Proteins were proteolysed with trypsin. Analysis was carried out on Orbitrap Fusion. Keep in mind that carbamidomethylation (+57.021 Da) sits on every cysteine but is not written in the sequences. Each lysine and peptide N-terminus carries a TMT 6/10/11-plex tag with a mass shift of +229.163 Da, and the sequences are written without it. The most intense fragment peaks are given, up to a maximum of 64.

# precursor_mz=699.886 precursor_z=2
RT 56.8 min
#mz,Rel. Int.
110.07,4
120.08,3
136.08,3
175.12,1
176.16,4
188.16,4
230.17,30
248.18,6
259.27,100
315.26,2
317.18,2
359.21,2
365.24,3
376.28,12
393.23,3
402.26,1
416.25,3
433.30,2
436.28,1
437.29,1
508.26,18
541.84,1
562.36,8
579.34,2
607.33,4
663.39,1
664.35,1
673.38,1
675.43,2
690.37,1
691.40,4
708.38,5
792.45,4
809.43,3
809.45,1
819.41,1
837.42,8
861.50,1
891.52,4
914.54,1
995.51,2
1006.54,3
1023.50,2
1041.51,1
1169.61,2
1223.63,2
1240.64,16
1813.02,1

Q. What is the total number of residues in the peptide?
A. Residues: 7.

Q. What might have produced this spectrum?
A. YDVTEWK, 99%

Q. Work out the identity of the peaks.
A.
230.17,tag ion
508.26,b2
376.28,y1
837.42,b5
562.36,y2
708.38,b4
607.33,b3
891.52,y5
792.45,y4
691.40,y3
393.23,b1
1006.54,y6
365.24,a1
809.43,a5
136.08,immonium Y
1023.50,b6
579.34,a3
995.51,a6
819.41,b5-H2O
690.37,b4-H2O

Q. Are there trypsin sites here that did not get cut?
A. Zero.

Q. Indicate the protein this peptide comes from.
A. Heptaprenylglyceryl phosphate synthase (pcrB, O34790), residues 2 to 8.